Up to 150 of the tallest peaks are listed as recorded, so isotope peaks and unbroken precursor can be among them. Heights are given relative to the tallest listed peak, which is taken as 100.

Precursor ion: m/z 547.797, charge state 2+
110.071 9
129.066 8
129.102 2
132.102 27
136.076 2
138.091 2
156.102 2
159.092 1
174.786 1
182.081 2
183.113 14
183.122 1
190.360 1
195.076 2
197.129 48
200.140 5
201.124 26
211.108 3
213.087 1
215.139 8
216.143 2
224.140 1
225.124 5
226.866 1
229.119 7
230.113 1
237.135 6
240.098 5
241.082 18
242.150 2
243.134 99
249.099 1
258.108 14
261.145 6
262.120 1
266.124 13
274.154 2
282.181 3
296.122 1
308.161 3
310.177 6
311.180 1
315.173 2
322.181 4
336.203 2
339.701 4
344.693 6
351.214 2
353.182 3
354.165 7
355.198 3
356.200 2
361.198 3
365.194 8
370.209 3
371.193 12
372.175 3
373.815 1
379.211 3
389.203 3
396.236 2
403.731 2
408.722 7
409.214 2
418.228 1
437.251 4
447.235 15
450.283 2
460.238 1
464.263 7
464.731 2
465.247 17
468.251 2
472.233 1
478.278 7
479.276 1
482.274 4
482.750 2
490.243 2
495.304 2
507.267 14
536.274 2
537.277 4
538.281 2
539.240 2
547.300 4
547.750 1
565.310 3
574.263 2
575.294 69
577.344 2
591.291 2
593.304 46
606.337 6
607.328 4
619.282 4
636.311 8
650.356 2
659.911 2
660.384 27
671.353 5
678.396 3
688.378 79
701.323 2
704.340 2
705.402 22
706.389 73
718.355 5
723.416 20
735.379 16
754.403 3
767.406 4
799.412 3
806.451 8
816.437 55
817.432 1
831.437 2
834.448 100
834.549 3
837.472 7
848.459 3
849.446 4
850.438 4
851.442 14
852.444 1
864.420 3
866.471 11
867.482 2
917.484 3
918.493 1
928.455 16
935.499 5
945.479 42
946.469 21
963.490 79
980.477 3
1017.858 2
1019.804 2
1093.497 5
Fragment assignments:
m/z 132.102: y1
m/z 261.145: y2
m/z 389.203: y3
m/z 767.406: y6
m/z 866.471: y7
m/z 229.119: b2
m/z 465.247: b4
m/z 593.304: b5
m/z 706.389: b6
m/z 834.448: b7
m/z 963.490: b8
m/z 243.134: y2-H2O
m/z 371.193: y3-H2O
m/z 372.175: y3-NH3
m/z 848.459: y7-H2O
m/z 849.446: y7-NH3
m/z 211.108: b2-H2O
m/z 310.177: b3-H2O
m/z 447.235: b4-H2O
m/z 575.294: b5-H2O
m/z 688.378: b6-H2O
m/z 344.693: b6-H2O 2+
m/z 816.437: b7-H2O
m/z 408.722: b7-H2O 2+
m/z 409.214: b7-NH3 2+
m/z 945.479: b8-H2O
m/z 946.469: b8-NH3
m/z 201.124: a2
m/z 437.251: a4
m/z 565.310: a5
m/z 678.396: a6
m/z 806.451: a7
m/z 935.499: a8
m/z 230.113: internal QE-CO
m/z 237.135: internal VH
m/z 240.098: internal QE-H2O
m/z 242.150: internal QL
m/z 258.108: internal QE
m/z 266.124: internal HQ
m/z 336.203: internal VVH
m/z 365.194: internal VHQ
m/z 370.209: internal QLQ
m/z 379.211: internal HQL
m/z 464.263: internal VVHQ
m/z 478.278: internal VHQL
m/z 507.267: internal HQLQ
m/z 110.071: immonium H
m/z 311.180: b3-H2O iso1
m/z 867.482: y7 iso1
Call: EVVHQLQEI (prob. 99%)
PTMs: none; Chemical formula: C48H79N13O16; Protein match: Cyclin-G-associated kinase (GAK, O14976); Protein positions: 308-316; Species: Homo sapiens; Residues the ladder does not order: E1-V2

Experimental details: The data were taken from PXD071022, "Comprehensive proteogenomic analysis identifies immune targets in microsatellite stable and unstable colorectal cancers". The sample is from Homo sapiens. Data were acquired on peptides that had not been treated with a protease. The instrument was Orbitrap Ascend.